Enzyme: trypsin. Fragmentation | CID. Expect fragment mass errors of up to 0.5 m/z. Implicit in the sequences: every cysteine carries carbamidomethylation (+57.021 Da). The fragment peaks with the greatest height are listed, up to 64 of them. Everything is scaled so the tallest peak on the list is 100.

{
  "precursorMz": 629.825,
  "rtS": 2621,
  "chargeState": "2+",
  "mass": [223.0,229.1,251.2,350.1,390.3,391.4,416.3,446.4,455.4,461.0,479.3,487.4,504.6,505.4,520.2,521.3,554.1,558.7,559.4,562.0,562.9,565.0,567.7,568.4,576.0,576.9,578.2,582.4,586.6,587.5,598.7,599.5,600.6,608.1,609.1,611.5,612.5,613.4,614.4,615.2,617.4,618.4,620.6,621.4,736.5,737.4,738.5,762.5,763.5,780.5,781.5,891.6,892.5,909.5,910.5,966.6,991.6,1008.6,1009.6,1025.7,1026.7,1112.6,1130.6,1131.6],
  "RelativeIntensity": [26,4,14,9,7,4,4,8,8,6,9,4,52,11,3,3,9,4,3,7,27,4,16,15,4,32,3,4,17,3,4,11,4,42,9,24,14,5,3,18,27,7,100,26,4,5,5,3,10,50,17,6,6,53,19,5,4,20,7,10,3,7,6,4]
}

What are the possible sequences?
SYVEYLNRSK, probability 99%

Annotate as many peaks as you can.
223.0,a2
251.2,b2
350.1,b3
390.3,y3
446.4,y7-H2O++
455.4,y7++
479.3,b4
487.4,y4-NH3
586.6,y9++
617.4,y5
618.4,y5 isotope
620.6,precursor-H2O++
737.4,b6-H2O
762.5,y6-H2O
763.5,y6-NH3
780.5,y6
781.5,y6 isotope
891.6,y7-H2O
892.5,y7-NH3
909.5,y7
910.5,y7 isotope
991.6,y8-NH3
1008.6,y8
1009.6,y8 isotope
1112.6,b9

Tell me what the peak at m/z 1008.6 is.
m/z 1008.6 corresponds to y8, i.e. the last 8 residues (VEYLNRSK), charge 1+.